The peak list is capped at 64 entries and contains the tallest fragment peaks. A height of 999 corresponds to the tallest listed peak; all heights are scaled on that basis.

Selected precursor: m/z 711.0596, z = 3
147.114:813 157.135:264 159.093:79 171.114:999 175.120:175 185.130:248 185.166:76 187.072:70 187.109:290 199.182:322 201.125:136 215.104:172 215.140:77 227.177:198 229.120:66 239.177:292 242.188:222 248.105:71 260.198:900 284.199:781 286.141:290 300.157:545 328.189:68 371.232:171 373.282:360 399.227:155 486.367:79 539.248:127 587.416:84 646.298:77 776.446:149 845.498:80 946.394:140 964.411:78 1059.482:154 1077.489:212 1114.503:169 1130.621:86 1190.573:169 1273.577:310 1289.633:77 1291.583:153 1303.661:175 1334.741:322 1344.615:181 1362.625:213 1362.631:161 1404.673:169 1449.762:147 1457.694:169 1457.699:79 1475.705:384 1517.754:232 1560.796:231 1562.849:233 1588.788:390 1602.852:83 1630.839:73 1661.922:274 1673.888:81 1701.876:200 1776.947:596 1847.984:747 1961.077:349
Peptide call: GLLADVIDAERDEFTLLLK - 99%
Chemical formula: C96H159N23O31
Precursor error: -0.1 ppm
Share of listed intensity explained: 63%
Bond coverage: 12 of 18
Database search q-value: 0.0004
Protein match: Transcription elongation factor SPT5, putative (PF3D7_0610900, C6KSV4)
Protein's organism: Plasmodium falciparum
Precursor neutral mass: 2130.157 Da
Order not shown by the fragments: G1-L2, A9-F14
Assignments:
147.114 813 y1
157.135 264 int(LA-CO)
159.093 79 ?
171.114 999 b2
175.120 175 ?
185.130 248 int(LA)
185.166 76 ?
187.072 70 int(AD)
187.109 290 int(DV-CO)
199.182 322 int(LL-CO)
201.125 136 int(ID-CO)
215.104 172 int(DV)
215.140 77 int(TL)
227.177 198 int(LL)
229.120 66 int(ID)
239.177 292 ?
242.188 222 y2-H2O
248.105 71 ?
260.198 900 y2
284.199 781 b3
286.141 290 int(ADV)
300.157 545 int(LAD)
328.189 68 int(DVI)
371.232 171 ?
373.282 360 y3
399.227 155 int(LADV)
486.367 79 y4
539.248 127 ?
587.416 84 y5
646.298 77 ?
776.446 149 ?
845.498 80 ?
946.394 140 ?
964.411 78 ?
1059.482 154 ?
1077.489 212 ?
1114.503 169 ?
1130.621 86 ?
1190.573 169 ?
1273.577 310 ?
1289.633 77 ?
1291.583 153 ?
1303.661 175 ?
1334.741 322 y11
1344.615 181 ?
1362.625 213 ?
1362.631 161 ?
1404.673 169 ?
1449.762 147 y12
1457.694 169 ?
1457.699 79 ?
1475.705 384 ?
1517.754 232 ?
1560.796 231 ?
1562.849 233 y13
1588.788 390 ?
1602.852 83 ?
1630.839 73 ?
1661.922 274 y14
1673.888 81 ?
1701.876 200 ?
1776.947 596 y15
1847.984 747 y16
1961.077 349 y17

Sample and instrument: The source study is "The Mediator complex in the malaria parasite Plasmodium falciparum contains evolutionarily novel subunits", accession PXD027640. The sample under study is from Plasmodium falciparum 3D7. Sample details: strain: 3D7; genotype: PfMed31 HA-tagged; treatment: bait: PfMed31-HA. The peptides come from proteins digested with trypsin. Mass spectrometer: Q Exactive.